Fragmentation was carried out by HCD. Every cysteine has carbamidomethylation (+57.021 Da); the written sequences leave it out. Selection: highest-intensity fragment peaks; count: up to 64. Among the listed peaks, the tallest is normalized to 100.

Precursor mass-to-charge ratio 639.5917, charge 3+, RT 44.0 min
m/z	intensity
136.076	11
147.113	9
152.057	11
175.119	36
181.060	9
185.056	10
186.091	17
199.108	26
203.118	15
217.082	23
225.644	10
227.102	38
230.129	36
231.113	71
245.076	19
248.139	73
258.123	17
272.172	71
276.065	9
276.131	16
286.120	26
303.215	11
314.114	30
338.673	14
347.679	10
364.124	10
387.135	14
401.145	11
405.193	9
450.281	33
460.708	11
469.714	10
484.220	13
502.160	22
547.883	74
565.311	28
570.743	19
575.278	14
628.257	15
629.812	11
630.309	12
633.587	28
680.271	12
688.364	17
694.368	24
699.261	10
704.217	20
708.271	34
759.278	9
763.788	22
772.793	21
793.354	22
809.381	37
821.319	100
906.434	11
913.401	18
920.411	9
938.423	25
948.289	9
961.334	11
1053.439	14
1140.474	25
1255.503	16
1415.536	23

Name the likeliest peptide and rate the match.
QFPECDSDEDEDFKR
Est. probability: 99%

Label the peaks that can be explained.
175.119: y1 | 303.215: y2 | 450.281: y3 | 225.644: y3^2 | 565.311: y4 | 347.679: y5^2 | 809.381: y6 | 405.193: y6^2 | 938.423: y7 | 469.714: y7^2 | 1053.439: y8 | 1140.474: y9 | 570.743: y9^2 | 1255.503: y10 | 628.257: y10^2 | 1415.536: y11 | 708.271: y11^2 | 772.793: y12^2 | 821.319: y13^2 | 547.883: y13^3 | 276.131: b2 | 338.673: y5-H2O^2 | 920.411: y7-H2O | 460.708: y7-H2O^2 | 699.261: y11-H2O^2 | 763.788: y12-H2O^2 | 258.123: b2-H2O | 484.220: b4-H2O | 759.278: b6-H2O | 961.334: b8-H2O | 248.139: a2 | 633.587: prec-H2O^3 | 199.108: PE-CO internal | 217.082: DE-CO internal | 227.102: PE internal | 245.076: DE internal | 276.065: CD internal | 387.135: PEC internal | 502.160: PECD internal | 704.217: PECDSD internal